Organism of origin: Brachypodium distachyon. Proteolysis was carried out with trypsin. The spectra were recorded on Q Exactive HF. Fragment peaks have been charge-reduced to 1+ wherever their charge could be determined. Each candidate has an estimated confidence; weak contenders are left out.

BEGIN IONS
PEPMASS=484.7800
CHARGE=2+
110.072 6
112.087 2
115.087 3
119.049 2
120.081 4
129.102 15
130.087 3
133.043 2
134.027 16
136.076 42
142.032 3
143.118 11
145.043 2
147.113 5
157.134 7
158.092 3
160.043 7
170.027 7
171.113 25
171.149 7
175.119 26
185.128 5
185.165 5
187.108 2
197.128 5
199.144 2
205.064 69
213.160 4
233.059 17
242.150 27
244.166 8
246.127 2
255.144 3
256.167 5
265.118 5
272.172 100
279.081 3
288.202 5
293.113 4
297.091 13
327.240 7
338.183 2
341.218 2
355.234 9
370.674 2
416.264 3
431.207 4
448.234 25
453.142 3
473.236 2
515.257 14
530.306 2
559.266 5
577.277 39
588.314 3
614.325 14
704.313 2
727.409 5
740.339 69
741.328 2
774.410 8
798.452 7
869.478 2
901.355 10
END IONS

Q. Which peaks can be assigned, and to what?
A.
175.119: y1 +R
272.172: y2 +P
515.257: y5 +GAD
614.325: y6 +V
727.409: y7 +L
798.452: y8 +A
869.478: y9 +A
171.113: b2 +VA
242.150: b3 +A
355.234: b4 +L
158.092: y1-NH3
255.144: y2-NH3
143.118: a2
327.240: a4
256.167: AAL internal
341.218: ALVG internal
112.087: Imm-R-NH3

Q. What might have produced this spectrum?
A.
#1 VAALVGADPR - 0.99

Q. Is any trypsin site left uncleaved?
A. Missed sites: 0.

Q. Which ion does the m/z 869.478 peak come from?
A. The ion at m/z 869.478 is y9, corresponding to the last 9 residues (AALVGADPR), charge 1+.